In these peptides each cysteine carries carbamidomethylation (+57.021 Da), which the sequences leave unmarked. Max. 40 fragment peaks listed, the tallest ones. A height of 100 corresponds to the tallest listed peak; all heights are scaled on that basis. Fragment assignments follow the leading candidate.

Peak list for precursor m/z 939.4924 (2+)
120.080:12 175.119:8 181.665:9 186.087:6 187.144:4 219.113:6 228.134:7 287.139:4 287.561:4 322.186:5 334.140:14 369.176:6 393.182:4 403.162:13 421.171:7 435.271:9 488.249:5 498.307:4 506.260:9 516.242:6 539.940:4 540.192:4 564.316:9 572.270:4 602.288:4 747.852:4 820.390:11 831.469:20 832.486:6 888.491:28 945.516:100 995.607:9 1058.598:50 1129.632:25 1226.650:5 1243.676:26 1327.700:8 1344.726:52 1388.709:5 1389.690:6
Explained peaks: 120.080 imm. F, 175.119 y1, 186.087 NA internal, 219.113 b2, 228.134 LGG internal, 322.186 y2, 334.140 b3, 403.162 b4-H2O, 421.171 b4, 435.271 y3, 516.242 b5-H2O, 564.316 y4, 820.390 b8, 831.469 y7, 888.491 y8, 945.516 y9, 1058.598 y10, 1129.632 y11, 1226.650 y12-NH3, 1243.676 y12, 1327.700 y13-NH3, 1344.726 y13
Call: FADSITNALGGPGIELFR
Est. probability: 99%
Mods: none
Molecular formula: C85H132N22O26
Theoretical neutral mass: 1876.9683 Da
Precursor error: +1.0 ppm
Bonds covered: 14 of 17
Protein's organism: Mycobacterium tuberculosis
Neutral mass: 1876.970 Da

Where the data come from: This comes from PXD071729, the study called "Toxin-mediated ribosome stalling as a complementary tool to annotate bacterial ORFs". This one is from Mycobacterium tuberculosis H37Rv. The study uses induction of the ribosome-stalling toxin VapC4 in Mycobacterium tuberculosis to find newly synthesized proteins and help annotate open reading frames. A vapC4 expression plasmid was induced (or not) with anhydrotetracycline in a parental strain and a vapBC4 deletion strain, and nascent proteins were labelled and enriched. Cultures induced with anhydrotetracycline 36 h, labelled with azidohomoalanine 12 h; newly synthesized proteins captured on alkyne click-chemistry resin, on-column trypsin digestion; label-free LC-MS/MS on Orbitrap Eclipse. Digestion protease: trypsin. MS instrument: Orbitrap Eclipse.